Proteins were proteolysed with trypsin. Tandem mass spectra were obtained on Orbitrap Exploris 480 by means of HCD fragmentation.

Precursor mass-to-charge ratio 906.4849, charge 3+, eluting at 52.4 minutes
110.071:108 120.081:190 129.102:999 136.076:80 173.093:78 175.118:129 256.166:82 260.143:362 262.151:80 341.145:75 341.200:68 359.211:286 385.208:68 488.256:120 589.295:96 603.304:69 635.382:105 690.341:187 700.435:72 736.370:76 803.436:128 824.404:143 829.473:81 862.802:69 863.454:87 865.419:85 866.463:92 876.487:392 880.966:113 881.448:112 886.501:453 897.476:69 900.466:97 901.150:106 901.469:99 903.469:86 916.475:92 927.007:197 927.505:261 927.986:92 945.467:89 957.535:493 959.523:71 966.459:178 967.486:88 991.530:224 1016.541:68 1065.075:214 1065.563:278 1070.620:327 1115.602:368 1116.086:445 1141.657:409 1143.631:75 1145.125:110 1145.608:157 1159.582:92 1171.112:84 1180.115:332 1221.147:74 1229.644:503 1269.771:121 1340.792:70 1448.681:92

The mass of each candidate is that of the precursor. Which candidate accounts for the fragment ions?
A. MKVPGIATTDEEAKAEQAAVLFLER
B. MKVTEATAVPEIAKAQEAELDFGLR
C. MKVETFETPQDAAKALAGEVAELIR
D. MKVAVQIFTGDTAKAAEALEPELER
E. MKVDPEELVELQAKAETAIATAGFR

Result: C, MKVETFETPQDAAKALAGEVAELIR.

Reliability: 0.90
Peak assignments: y1 (175.118) | y6 (700.435) | y7 (829.473) | y8 (886.501) | y9 (957.535) | y10 (1070.620) | y11 (1141.657) | y12 (1269.771) | y12++ (635.382) | y13 (1340.792) | y17++ (876.487) | y18++ (927.007) | y19++ (991.530) | y20++ (1065.075) | y21++ (1115.602) | y22++ (1180.115) | y23++ (1229.644) | y24+++ (862.802) | b2 (260.143) | b3 (359.211) | b4 (488.256) | b5 (589.295) | b6 (736.370) | b7 (865.419) | b8 (966.459) | b13 (1448.681) | b15++ (824.404) | b16++ (880.966) | b17++ (916.475) | y22-H2O++ (1171.112) | y23-NH3++ (1221.147) | b3-H2O (341.200) | precursor-H2O+++ (900.466) | internal-ALA (256.166) | internal-PQD (341.145) | imm. F (120.081) | y18++ iso1 (927.505)